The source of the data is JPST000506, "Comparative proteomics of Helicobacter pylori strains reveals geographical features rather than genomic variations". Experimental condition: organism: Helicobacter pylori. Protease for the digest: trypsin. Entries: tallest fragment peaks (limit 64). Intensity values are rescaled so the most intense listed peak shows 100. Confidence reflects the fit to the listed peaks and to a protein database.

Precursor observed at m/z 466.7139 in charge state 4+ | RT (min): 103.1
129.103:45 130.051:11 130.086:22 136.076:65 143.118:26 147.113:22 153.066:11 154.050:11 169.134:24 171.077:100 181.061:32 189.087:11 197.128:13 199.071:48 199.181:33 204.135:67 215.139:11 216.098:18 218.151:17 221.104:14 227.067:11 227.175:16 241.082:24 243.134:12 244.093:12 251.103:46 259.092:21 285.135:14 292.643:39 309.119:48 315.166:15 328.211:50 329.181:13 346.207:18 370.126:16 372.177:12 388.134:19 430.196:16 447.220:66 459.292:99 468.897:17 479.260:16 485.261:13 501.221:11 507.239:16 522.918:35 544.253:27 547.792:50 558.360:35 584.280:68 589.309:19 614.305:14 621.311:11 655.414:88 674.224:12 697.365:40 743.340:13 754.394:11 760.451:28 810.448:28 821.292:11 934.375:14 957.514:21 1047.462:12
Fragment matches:
y1 +K 147.113
y2 +G 204.135
y4 +NE 447.220
y5 +H 584.280
y5^2 292.643
y6 +L 697.365
y7 +L 810.448
y8 +F 957.514
y8^2 479.260
y9^2 +H 547.792
y10^2 +M(+15.99) 621.311
y11^3 +Y 468.897
y12^3 +D 507.239
y1-18 129.103
y1-17 130.086
y3-18 315.166
y4-17 430.196
y10-64^2 589.309
b2-18 199.071
a2 189.087
immonium Y 136.076
Best hit: ESQDYM(+15.99)HFLLHNEGK, 99%
PTMs: oxidation on M6; Molecular formula: C81H118N22O27S; Share of listed intensity explained: 40%; Order taken from the database: E1-Q3, N12-E13